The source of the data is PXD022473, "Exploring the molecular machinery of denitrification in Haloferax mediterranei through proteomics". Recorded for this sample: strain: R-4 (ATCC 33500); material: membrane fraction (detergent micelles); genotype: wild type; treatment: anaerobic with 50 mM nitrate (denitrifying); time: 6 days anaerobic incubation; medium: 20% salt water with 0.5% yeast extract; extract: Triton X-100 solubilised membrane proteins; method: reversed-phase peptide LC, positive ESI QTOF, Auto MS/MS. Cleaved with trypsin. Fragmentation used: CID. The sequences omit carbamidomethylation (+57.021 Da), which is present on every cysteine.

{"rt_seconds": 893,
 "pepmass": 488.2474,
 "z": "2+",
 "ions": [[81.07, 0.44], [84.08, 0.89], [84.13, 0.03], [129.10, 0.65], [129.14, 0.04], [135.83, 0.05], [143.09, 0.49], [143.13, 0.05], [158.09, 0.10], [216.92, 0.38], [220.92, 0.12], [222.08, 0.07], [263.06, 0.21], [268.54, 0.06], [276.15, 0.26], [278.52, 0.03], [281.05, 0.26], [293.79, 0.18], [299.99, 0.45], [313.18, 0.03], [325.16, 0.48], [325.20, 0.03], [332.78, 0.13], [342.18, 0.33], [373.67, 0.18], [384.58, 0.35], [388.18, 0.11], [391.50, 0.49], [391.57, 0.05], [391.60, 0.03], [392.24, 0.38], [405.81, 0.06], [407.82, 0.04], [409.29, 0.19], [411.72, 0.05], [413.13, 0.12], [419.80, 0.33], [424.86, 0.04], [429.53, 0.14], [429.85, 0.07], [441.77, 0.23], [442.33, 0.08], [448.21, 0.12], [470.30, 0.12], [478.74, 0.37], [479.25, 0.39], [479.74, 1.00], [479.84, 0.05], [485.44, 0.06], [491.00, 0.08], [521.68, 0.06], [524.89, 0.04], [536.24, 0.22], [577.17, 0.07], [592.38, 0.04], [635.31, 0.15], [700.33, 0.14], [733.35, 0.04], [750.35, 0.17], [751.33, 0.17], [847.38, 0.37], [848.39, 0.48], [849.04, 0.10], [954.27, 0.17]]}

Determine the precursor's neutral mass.
974.480 Da, calculated as (m/z − 1.00728) × 2.

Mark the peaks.
536.24 (y4), 635.31 (y5), 750.35 (y6), 847.38 (y7), 700.33 (b6), 158.09 (y1-NH3), 388.18 (y3-NH3), 313.18 (a3), 479.74 (p-NH3^2+), 84.08 (K-NH3 immonium)

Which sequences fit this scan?
* KPDVMETR (90%)